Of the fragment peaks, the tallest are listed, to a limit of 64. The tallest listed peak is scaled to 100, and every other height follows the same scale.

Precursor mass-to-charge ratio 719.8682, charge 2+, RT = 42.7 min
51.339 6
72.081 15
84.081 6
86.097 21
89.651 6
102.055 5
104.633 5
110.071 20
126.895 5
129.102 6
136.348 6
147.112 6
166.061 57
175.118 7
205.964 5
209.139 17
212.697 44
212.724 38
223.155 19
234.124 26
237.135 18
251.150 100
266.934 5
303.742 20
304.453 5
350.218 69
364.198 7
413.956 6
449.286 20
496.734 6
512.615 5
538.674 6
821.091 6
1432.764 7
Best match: IHVVLGNDETGER
Chance of being right: 0.90
Modified residues: none; Elemental formula: C60H99N19O22; Monoisotopic mass: 1437.7212 Da; Explained intensity: 52%; Cleavages seen: 4 of 12; Source protein: Large ribosomal subunit protein bL33 (rpmG, A0A3F3GWC4); Location: 3-15; Residues the ladder does not order: I1-H2, L5-E12
Matched peaks:
51.339 6 unassigned
72.081 15 immonium V
84.081 6 unassigned
86.097 21 immonium L/I
89.651 6 unassigned
102.055 5 immonium E
104.633 5 unassigned
110.071 20 immonium H
126.895 5 unassigned
129.102 6 unassigned
136.348 6 unassigned
147.112 6 unassigned
166.061 57 unassigned
175.118 7 y1
205.964 5 unassigned
209.139 17 int(HV-CO)
212.697 44 unassigned
212.724 38 unassigned
223.155 19 a2
234.124 26 unassigned
237.135 18 int(HV)
251.150 100 b2
266.934 5 unassigned
303.742 20 unassigned
304.453 5 unassigned
350.218 69 b3
364.198 7 unassigned
413.956 6 unassigned
449.286 20 b4
496.734 6 unassigned
512.615 5 unassigned
538.674 6 unassigned
821.091 6 unassigned
1432.764 7 unassigned

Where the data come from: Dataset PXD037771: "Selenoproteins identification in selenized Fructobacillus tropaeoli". organism=Fructobacillus tropaeoli. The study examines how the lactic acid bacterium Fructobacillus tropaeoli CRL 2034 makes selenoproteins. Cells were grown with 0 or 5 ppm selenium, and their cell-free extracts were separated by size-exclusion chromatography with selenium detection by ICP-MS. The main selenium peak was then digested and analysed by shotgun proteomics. Experimental condition: strain: CRL 2034; material: cell-free extract; medium: MRSf; time: 24 h growth; extract: size-exclusion chromatography selenium peak fraction, trypsin digest. Digestion: trypsin. MS2 spectra: HCD, acquired on Q Exactive HF.